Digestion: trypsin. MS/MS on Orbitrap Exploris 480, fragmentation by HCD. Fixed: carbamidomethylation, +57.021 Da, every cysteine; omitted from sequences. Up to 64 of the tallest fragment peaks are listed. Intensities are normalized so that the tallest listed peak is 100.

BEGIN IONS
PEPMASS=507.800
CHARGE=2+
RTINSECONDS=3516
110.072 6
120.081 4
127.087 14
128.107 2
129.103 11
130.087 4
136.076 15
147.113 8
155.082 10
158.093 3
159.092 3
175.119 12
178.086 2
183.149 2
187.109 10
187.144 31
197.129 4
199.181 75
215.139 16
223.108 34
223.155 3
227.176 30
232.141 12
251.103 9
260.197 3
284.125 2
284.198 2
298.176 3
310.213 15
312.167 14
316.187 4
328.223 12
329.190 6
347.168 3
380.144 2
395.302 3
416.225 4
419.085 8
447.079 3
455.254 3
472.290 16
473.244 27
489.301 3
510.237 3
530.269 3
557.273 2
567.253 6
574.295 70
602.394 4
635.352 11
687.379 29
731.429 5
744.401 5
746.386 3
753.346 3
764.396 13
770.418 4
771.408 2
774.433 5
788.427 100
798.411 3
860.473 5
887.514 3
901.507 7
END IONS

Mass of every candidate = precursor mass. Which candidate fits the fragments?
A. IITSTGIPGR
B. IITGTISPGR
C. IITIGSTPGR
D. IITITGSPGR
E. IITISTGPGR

(D)

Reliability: 99%
Ion assignments: y1 = 175.119, y2 = 232.141, y3 = 329.190, y4 = 416.225, y5 = 473.244, y6 = 574.295, y7 = 687.379, y8 = 788.427, y9 = 901.507, b2 = 227.176, b3 = 328.223, y1-NH3 = 158.093, y3-NH3 = 312.167, y6-NH3 = 557.273, y8-H2O = 770.418, b3-H2O = 310.213, a2 = 199.181, int IT-CO = 187.144, int IT-H2O = 197.129, int IT = 215.139, int TIT-H2O = 298.176, int TIT = 316.187
Likely co-fragmented peptide: GPEELSAAIK, charge 2, m/z 507.78; its peaks: y1 = 147.113, b2 = 155.082, y2 = 260.197, b3 = 284.125, y5 = 489.301, y7 = 731.429, y8 = 860.473